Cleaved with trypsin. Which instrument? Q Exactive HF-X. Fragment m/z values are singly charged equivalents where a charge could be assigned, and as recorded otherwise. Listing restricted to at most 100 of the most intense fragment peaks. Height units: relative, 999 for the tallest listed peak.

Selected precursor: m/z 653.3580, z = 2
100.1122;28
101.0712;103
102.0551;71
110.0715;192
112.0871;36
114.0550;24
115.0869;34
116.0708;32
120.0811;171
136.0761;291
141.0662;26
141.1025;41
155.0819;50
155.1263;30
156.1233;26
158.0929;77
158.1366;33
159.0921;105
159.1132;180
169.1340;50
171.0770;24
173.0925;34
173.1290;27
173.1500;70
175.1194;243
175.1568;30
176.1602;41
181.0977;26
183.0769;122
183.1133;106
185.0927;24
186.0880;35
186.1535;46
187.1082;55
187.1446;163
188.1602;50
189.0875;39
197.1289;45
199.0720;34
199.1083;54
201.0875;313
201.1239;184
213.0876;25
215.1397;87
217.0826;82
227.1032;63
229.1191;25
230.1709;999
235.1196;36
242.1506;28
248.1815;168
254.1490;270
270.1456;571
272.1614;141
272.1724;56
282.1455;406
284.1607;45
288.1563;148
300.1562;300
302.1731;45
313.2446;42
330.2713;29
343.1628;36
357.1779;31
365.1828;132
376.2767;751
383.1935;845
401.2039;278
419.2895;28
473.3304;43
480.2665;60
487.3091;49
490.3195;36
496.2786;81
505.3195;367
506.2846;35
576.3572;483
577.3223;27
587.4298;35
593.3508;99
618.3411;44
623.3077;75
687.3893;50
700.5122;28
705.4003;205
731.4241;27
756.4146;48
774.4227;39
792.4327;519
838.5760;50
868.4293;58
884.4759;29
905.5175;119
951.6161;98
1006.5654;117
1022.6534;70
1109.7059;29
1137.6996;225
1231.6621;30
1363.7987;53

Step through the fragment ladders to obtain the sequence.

The precursor at m/z 653.3580 with charge 2+ has a neutral mass of 1304.701 Da.

y ions in order from the C-terminus, measured from water plus a proton (19.018):
y1 376.2767: +357.2589 = K(+229.16)
y2 505.3195: +129.0428 = E
y3 576.3572: +71.0377 = A
y4 705.4003: +129.0431 = E
y5 792.4327: +87.0324 = S
y6 905.5175: +113.0848 = L/I
y7 1006.5654: +101.0479 = T
Last y ion to MH+: 299.14 = unidentified residues

The b series is read from the N-terminus and starts from a proton (1.007):
b1 114.0550: +113.0477 = A with the terminal +42.01
b2 201.0875: +87.0325 = S
b3 300.1562: +99.0687 = V
b4 401.2039: +101.0477 = T

Peptide match [Acetyl]-ASVTLSEAEK[TMT6plex]; calc. mass 1304.703 Da. Caveat: nothing in these steps tells L from I.

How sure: 99%
Ions assigned: y1 = 376.28, y2 = 505.32, y3 = 576.36, y4 = 705.40, y5 = 792.43, y6 = 905.52, y7 = 1006.57, b1 = 114.06, b2 = 201.09, b3 = 300.16, b4 = 401.20, y2-H2O = 487.31, y4-H2O = 687.39, y5-H2O = 774.42, b2-H2O = 183.08, b3-H2O = 282.15, b4-H2O = 383.19, b5-H2O = 496.28, a2 = 173.09, a3 = 272.16, internal-SV-CO = 159.11, internal-VT-CO = 173.13, internal-VT-H2O = 183.11, internal-SV = 187.11, internal-TL-CO = 187.14, internal-SE-CO = 189.09, internal-TL-H2O = 197.13, internal-SE-H2O = 199.07, internal-VT = 201.12, internal-TL = 215.14, internal-SE = 217.08, internal-SVT-H2O = 270.15, internal-TLS-H2O = 284.16, internal-SVT = 288.16, internal-TLS = 302.17, immonium E = 102.06, whole tag = 230.17